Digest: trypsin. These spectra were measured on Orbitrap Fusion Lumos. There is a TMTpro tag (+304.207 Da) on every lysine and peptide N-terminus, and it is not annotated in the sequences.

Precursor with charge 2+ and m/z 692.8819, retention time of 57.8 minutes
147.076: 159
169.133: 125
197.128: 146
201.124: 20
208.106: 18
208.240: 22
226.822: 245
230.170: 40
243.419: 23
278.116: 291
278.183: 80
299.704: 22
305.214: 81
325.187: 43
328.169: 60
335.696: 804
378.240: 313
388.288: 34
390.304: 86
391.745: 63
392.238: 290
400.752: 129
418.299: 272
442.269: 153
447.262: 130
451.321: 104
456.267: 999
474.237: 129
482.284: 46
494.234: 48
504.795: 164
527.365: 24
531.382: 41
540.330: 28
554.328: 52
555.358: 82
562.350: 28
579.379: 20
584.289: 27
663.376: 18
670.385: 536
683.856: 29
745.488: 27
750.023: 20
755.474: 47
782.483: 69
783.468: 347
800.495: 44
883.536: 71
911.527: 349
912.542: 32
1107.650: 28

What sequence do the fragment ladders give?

The neutral mass calculated from the precursor m/z 692.8819 and charge 2+ is 1383.749 Da.

y ladder from the C-terminus, baseline water + proton = 19.018:
y1 147.076: +128.058 = Q
y2 278.116: +131.040 = M
y4 474.237: +196.121 = a mass that would fit P + V
Beyond the last y ion, up to the whole peptide (MH+): 910.52 = an unassigned stretch

b ions: N-terminus first, starting mass one proton (1.007):
b1 418.299: +417.292 = L/I with the terminal +304.21
b2 555.358: +137.059 = H
b3 670.385: +115.027 = D
b4 783.468: +113.083 = L/I
b5 911.527: +128.059 = Q
b7 1107.650: +196.123 = a mass that would fit P + V
MH+ - H2O - last b ion: 259.10 = a mass that would fit C + R, or M + Q

Together the steps give LHDLQ{196.123}MQ, with each open stretch written as its mass. Any L could be I.

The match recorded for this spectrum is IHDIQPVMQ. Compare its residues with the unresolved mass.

PV accounts for the 196.123 gap (calc. 196.121).
Calculated mass 1383.751 Da; observed 1383.749 Da.

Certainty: 99%
Fragment assignments: 147.08: y1, 278.12: y2, 474.24: y4, 418.30: b1, 555.36: b2, 670.39: b3, 783.47: b4, 392.24: b4²⁺, 911.53: b5, 456.27: b5²⁺, 504.80: b6²⁺, 1107.65: b7, 554.33: b7²⁺, 447.26: b5-H2O²⁺, 390.30: a1, 527.37: a2, 755.47: a4, 883.54: a5, 169.13: internal-PV-CO, 197.13: internal-PV, 325.19: internal-QPV, 328.17: internal-PVM, 494.23: internal-HDIQ, 305.21: cleaved tag